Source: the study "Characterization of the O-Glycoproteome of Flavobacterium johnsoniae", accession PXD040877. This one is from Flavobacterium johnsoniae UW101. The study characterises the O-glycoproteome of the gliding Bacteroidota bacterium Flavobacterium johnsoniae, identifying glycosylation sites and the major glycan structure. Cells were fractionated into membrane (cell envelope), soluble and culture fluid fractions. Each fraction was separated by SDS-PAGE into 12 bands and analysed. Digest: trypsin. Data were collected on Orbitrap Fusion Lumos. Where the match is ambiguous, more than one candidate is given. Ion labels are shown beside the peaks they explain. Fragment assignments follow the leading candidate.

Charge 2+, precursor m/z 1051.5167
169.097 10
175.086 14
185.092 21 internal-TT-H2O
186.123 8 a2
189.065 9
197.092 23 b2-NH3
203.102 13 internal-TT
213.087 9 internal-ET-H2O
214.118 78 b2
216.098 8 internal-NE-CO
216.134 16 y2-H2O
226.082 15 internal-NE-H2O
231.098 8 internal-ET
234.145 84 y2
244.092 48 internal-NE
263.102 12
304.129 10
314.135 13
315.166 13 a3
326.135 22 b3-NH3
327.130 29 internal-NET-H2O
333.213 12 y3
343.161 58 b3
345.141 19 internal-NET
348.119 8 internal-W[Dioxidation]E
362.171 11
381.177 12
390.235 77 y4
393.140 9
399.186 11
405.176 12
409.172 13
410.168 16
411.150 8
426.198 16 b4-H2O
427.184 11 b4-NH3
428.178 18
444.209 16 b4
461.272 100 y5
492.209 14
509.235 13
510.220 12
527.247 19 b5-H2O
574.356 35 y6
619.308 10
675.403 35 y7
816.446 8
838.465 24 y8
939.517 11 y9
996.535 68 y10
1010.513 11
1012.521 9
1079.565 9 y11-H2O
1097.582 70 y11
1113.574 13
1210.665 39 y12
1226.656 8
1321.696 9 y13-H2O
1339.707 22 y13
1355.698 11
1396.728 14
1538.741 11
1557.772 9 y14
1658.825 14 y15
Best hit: VNETTW[Dioxidation]ELTGTYTIAGVSK - 0.90
Modifications: dioxidation on W6
Chemical formula: C92H144N22O34
Theoretical neutral mass: 2101.0215 Da
Mass error: -1.3 ppm
Cleavages seen: 16 of 18
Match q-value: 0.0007
Residues the ladder does not order: V1-N2, S18-K19